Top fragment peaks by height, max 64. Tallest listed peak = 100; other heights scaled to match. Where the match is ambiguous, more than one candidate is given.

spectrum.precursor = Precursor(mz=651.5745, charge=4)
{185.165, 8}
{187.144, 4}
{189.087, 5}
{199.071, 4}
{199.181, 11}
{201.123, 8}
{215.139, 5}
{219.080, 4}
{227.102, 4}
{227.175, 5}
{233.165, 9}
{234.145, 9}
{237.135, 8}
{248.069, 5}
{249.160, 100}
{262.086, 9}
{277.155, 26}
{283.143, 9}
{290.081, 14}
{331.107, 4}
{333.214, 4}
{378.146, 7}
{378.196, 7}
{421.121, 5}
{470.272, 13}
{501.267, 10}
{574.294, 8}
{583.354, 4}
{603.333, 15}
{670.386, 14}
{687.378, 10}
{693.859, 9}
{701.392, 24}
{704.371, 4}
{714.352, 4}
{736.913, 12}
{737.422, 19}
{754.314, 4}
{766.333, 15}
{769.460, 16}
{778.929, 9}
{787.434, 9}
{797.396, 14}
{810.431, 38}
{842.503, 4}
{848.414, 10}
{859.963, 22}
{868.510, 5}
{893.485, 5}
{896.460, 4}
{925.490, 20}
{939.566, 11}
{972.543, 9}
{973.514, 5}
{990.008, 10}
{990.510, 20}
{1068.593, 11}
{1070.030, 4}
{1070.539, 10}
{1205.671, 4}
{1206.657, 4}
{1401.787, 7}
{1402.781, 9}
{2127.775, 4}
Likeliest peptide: YITSC(cam)EMVM(ox)APVHEAVVSLHVSK (prob. 0.99)
Modified residues: carbamidomethylation on C5 and oxidation on M9; Formula: C113H183N29O35S3; Precursor mass error: +3.7 ppm; Protein: THO complex subunit 2 (THOC2, Q8NI27)
Peak annotations:
234.145  y2
333.214  y3
470.272  y4
583.354  y5
670.386  y6
769.460  y7
868.510  y8
939.566  y9
1068.593  y10
1205.671  y11
603.333  y11(2+)
1401.787  y13
701.392  y13(2+)
736.913  y14(2+)
810.431  y15(2+)
859.963  y16(2+)
925.490  y17(2+)
990.008  y18(2+)
1070.030  y19(2+)
277.155  b2
378.196  b3
754.314  b6
893.485  y17-CH4SO(2+)
249.160  a2
187.144  internal-IT-CO
189.087  internal-TS
201.123  internal-SL
215.139  internal-IT
219.080  internal-M(ox)A
237.135  internal-VH
248.069  internal-SC(cam)
262.086  internal-C(cam)E-CO
290.081  internal-C(cam)E
421.121  internal-C(cam)EM
990.510  y18(2+) isotope
1070.539  y19(2+) isotope
1402.781  y13 isotope

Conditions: The sample was sourced from Homo sapiens. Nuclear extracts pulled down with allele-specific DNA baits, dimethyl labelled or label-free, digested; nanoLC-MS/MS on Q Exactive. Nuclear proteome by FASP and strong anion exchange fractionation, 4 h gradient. Recorded for this sample: strain: LoVo. Enzyme: trypsin. Fragmentation was done with HCD.